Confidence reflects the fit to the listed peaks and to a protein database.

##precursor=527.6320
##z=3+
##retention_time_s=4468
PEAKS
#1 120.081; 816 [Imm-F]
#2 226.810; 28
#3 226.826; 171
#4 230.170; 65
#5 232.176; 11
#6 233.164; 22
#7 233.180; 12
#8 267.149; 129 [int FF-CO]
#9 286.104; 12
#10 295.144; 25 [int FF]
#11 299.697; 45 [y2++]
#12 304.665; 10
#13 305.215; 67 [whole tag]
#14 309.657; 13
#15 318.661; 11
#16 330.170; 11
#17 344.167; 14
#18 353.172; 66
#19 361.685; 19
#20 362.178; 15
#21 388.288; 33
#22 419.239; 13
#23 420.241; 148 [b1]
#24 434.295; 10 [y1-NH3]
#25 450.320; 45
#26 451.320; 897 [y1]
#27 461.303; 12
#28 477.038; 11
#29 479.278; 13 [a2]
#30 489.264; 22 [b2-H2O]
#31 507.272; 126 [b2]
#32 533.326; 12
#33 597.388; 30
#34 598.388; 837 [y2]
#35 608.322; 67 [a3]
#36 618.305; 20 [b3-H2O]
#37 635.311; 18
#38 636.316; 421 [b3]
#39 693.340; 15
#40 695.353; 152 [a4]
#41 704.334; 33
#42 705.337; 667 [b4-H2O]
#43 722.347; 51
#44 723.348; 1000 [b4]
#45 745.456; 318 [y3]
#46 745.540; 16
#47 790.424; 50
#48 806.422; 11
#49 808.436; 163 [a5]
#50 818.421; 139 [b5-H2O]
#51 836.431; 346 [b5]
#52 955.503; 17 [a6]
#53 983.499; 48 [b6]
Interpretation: [TMTpro]-DSESIFFK[TMTpro]
Probability: 0.99
Formula: C61[13C]14H115N11[15N]4O21
Monoisotopic mass: 1579.8743 Da
Cleavages seen: 7 of 7
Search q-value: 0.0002
From protein: Methionine--tRNA ligase (metG, Q6MMA3)
Observed mass: 1579.874 Da

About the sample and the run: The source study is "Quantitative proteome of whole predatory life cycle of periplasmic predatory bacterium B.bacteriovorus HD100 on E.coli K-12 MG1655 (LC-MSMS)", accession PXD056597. The sample derives from Bdellovibrio bacteriovorus HD100. Conditions of this sample: strain: HD100 and K-12 MG1655; material: cell pellet; genotype: wild type; medium: Ca/HEPES buffer. Proteins were proteolysed with trypsin. Data acquired on Orbitrap Fusion Lumos.